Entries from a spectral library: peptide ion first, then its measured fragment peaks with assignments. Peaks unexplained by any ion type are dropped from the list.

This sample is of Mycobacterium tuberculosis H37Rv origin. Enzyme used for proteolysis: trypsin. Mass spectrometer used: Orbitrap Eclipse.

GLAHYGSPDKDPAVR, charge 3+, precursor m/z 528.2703
110.071 16 Imm-H
143.118 62 a2
158.093 6 y1-NH3
171.112 22 b2
175.119 31 y1
221.642 7 y4++
274.187 7 y2
351.214 6 a4
379.211 5 b4
442.279 100 y4
449.242 7 y8++
521.276 8 y10++
542.275 10 b5
557.307 10 y5
571.276 5 b11++
602.801 9 y11++
685.396 8 y6
686.327 12 b7
1041.529 6 y10
Match confidence: very strong

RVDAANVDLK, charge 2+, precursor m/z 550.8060
129.102 21 y1-H2O
130.086 15 y1-NH3
147.113 24 y1
260.197 35 y2
371.203 12 b3
442.239 11 b4
541.796 8 precursor-H2O++
627.322 23 b6
698.397 9 a7
726.381 6 b7
824.386 13 b8-NH3
841.417 100 b8
954.502 17 b9
Match confidence: very strong

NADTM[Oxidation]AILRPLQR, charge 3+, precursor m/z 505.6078
158.092 35 a2
169.061 8 b2-NH3
175.119 33 y1
186.088 9 b2
391.755 14 y6++
448.298 14 y7++
483.816 44 y8++
513.316 15 y4
525.336 17 y9-CH4SO++
557.331 11 y9++
575.858 75 y10-CH4SO++
607.858 42 y10++
633.372 100 y11-CH4SO++
652.384 8 y5-NH3
656.366 8 y11-H2O++
665.372 47 y11++
668.891 36 y12-CH4SO++
700.894 15 y12++
765.475 11 y6-NH3
Match confidence: very strong